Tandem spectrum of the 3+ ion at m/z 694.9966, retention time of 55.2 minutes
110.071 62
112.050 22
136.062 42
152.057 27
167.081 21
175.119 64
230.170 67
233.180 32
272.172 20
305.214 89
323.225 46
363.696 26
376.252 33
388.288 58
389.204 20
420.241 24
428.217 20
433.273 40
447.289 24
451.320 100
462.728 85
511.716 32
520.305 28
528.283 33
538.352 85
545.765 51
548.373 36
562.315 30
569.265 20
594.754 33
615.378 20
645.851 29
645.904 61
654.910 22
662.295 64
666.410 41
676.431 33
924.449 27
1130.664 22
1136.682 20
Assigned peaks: 110.071 -> Imm-H; 305.214 -> cleaved tag; 363.696 -> b_4-H3PO4++; 428.217 -> b_5-H3PO4++; 433.273 -> b_1; 451.320 -> y_1; 511.716 -> b_6-H3PO4++; 520.305 -> b_2; 538.352 -> y_2; 666.410 -> y_3
Match: (+304.21)-QSHS(+79.97)ES(+79.97)PSLQSK(+304.21)
ID confidence: 0.95
Calculated monoisotopic mass: 2081.9681 Da
Precursor mass error: -0.1 ppm
Matched intensity: 33%
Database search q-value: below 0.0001
Protein match: Serine/arginine repetitive matrix protein 2 (SRRM2, Q9UQ35)
Taxon: Homo sapiens
Precursor neutral mass: 2081.968 Da

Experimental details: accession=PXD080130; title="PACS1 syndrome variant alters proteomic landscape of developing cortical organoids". Sample origin: Homo sapiens. Organoids were sonicated and digested with trypsin on S-Traps, then labelled in five TMTpro 16-plexes with a pooled reference channel. Peptides were split for high-pH reverse-phase fractionation (8 fractions) and Fe-NTA phosphopeptide enrichment (5 fractions), then analysed on an Orbitrap Fusion Lumos. Sample details: material: cortical organoids. Peptides were generated by digestion with trypsin. Acquired on Orbitrap Fusion Lumos with HCD.